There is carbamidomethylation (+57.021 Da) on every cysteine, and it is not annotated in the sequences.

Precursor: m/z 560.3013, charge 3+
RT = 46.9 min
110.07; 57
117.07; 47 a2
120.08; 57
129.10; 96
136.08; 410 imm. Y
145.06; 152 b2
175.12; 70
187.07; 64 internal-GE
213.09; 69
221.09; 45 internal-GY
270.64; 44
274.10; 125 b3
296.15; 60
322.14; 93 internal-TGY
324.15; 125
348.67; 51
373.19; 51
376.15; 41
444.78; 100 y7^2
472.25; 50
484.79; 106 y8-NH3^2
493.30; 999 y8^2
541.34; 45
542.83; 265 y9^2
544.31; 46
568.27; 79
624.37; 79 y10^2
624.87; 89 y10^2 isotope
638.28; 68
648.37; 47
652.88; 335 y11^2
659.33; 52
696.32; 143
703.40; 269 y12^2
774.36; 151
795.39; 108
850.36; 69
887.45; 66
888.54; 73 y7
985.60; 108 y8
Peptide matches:
1. SGETGYVPPAYLRRL	confident, 99%
Modified residues: none
Molecular formula: C76H119N21O22
Monoisotopic mass: 1677.8839 Da
Intensity explained: 67%
Backbone bonds with an ion: 7 of 14
Protein match: NCK-interacting protein with SH3 domain (NCKIPSD, Q9NZQ3)
Position in protein: 42-56
Residues the ladder does not order: S1-G2, P9-L15

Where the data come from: Sample organism: Homo sapiens. Note that fragmentation was by HCD.